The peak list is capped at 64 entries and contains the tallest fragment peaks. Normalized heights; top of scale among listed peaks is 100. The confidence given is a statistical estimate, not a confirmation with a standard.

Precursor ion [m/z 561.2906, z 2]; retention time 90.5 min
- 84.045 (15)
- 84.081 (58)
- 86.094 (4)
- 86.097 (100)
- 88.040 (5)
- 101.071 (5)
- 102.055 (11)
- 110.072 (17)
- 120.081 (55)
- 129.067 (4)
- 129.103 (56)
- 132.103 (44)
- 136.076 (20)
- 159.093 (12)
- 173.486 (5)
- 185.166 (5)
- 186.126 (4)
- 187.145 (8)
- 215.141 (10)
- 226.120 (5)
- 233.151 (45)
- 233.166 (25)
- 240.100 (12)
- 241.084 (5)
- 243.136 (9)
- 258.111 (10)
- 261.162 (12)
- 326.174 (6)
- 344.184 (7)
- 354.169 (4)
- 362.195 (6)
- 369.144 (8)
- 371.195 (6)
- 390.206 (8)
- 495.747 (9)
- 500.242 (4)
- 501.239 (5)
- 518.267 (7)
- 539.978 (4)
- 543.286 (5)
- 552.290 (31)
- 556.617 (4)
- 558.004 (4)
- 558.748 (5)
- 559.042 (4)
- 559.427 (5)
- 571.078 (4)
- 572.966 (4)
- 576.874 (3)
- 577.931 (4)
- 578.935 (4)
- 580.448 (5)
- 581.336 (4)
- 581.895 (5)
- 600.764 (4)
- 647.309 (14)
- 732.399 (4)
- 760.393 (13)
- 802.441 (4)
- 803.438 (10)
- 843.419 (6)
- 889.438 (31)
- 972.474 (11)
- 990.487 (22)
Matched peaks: 84.045 [imm. E-H2O]; 86.097 [imm. L/I]; 101.071 [imm. Q]; 102.055 [imm. E]; 120.081 [imm. F]; 132.103 [y1]; 215.141 [y2-H2O]; 233.151 [y2]; 233.166 [a2]; 240.100 [int. EQ-H2O]; 243.136 [int. LE]; 258.111 [int. EQ]; 261.162 [b2]; 344.184 [y3-H2O]; 362.195 [y3]; 371.195 [int. LEQ]; 390.206 [b3]; 500.242 [int. LEQE]; 501.239 [b4-NH3]; 518.267 [b4]; 552.290 [precursor-H2O++]; 647.309 [b5]; 732.399 [a6]; 760.393 [b6]; 843.419 [y7-H2O]; 889.438 [b7]; 972.474 [b8-H2O]; 990.487 [b8]
Rank 1: FLEQELETI (confidence 0.99)
PTMs: none | Calculated monoisotopic mass: 1120.5652 Da | Share of listed intensity explained: 63% | From protein: Phospholipid transfer protein (PLTP, P55058) | Residues: 41-49

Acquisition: The specimen is from Homo sapiens. Sample preparation did not include digestion with a protease. Run on Orbitrap Fusion, fragmented with HCD.